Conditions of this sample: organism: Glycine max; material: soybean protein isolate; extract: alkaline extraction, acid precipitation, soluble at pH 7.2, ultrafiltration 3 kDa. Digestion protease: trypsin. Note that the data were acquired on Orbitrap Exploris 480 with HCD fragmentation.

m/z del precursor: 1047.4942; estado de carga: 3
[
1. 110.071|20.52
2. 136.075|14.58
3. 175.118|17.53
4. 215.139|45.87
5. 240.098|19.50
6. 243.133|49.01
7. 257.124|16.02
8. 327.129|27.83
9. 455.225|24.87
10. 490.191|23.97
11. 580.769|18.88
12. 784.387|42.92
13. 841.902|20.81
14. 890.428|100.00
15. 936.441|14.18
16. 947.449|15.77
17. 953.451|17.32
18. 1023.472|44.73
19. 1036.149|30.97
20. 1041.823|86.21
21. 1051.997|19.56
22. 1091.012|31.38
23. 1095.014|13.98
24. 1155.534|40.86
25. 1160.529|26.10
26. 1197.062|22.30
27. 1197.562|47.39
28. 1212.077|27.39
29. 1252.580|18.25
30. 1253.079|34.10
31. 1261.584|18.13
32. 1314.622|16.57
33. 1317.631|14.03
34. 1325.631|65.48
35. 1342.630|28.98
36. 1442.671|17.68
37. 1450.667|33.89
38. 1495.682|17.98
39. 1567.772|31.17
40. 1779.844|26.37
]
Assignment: QQSYLQGFSHNILETSFHSEFEEINR
Confidence: 90%
Mods: none; Formula: C139H202N38O46; Bonds covered: 9 of 25; Peptide ends: one end was not made by the enzyme; Residues the ladder does not order: S3-Y4, L5-Q6, G7-F8, S9-E14, T15-F17, E20-N25
Annotation: 110.071 immonium H; 136.075 immonium Y; 175.118 y1; 240.098 b2-NH3; 257.124 b2; 327.129 b3-NH3; 490.191 b4-NH3; 580.769 y9++; 936.441 y7; 1023.472 y8; 1041.823 parent-NH3+++; 1095.014 y18++; 1160.529 y9; 1197.062 y20++; 1197.562 y20++ isotope; 1252.580 y21-NH3++; 1253.079 y21-NH3++ isotope; 1317.631 y22++; 1442.671 y24++; 1495.682 y12